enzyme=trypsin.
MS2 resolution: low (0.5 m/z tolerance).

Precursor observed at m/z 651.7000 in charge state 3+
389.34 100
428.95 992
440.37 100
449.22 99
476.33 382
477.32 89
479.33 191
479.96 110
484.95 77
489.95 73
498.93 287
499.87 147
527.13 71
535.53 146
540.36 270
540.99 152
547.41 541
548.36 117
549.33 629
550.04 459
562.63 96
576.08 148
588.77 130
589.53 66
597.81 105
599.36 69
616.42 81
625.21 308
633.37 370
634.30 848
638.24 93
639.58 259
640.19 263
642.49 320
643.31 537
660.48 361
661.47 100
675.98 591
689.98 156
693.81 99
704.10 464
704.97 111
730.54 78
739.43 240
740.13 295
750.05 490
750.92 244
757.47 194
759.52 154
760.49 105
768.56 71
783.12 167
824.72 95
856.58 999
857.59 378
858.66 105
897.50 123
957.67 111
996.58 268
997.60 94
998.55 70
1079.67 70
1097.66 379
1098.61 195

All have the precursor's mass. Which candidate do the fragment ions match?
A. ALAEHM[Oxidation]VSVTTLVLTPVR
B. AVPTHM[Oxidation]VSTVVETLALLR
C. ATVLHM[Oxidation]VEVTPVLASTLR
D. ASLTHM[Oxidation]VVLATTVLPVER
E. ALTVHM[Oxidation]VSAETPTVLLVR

C - ATVLHM[Oxidation]VEVTPVLASTLR.

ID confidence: very high, 99%
Interpreted peaks: y3 389.34, y8²⁺ 428.95, b8²⁺ 449.22, y4 476.33, y4 isotope 477.32, y9²⁺ 479.33, b9-H2O²⁺ 489.95, b9²⁺ 498.93, b10-H2O²⁺ 540.36, y5 547.41, y5 isotope 548.36, b10²⁺ 549.33, b11²⁺ 597.81, y12²⁺ 643.31, y6 660.48, y6 isotope 661.47, b13²⁺ 704.10, b14-H2O²⁺ 730.54, b14²⁺ 739.43, y7 759.52, b7 768.56, b15²⁺ 783.12, b16-H2O²⁺ 824.72, y8 856.58, y8 isotope 857.59, b8 897.50, y9 957.67, b9 996.58, b9 isotope 997.60, b10-H2O 1079.67, b10 1097.66, b10 isotope 1098.61